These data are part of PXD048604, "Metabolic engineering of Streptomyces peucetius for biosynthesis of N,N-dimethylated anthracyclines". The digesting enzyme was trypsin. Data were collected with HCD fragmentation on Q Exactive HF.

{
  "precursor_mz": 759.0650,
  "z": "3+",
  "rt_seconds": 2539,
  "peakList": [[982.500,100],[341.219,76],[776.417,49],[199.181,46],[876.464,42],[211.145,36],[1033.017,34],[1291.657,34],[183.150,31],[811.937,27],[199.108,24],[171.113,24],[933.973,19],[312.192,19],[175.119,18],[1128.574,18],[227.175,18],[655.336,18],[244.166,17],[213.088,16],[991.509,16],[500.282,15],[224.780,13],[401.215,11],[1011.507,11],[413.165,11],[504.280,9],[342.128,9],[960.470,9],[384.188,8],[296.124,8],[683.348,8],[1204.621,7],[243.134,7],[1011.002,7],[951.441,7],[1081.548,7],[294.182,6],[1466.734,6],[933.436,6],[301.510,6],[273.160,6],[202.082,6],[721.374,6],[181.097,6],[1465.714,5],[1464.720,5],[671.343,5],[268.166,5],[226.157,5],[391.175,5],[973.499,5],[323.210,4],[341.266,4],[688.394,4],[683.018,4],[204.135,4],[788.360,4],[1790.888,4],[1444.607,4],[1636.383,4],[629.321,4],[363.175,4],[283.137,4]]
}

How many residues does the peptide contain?
21 amino acid residues.

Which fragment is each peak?
y1 at 175.119, y3 at 401.215, y4 at 500.282, y5 at 629.321, y8 at 960.470, y10 at 1128.574, y12++ at 671.343, y14++ at 776.417, y15++ at 811.937, y16++ at 876.464, y17++ at 933.973, y18++ at 982.500, y18+++ at 655.336, y19++ at 1033.017, y20++ at 1081.548, b2 at 211.145, b3 at 312.192, b10 at 991.509, y3-NH3 at 384.188, b3-H2O at 294.182, b10-H2O at 973.499, a2 at 183.150, int. LG at 171.113, int. PT-H2O at 181.097, int. PT at 199.108, int. PD at 213.088, int. PLG at 268.166, int. PDE at 342.128, int. PDEA at 413.165

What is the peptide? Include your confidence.
LPTPDEAPLGRPAPAYEVPER
Estimated confidence: secure, 99%
Next best: nothing close
Looks chimeric with: ILSGGVDSTALYPPK (2+, m/z 759.41): b2 at 227.175, y2 at 244.166, y3 at 341.219, y4 at 504.280, y12 at 1204.621, y13 at 1291.657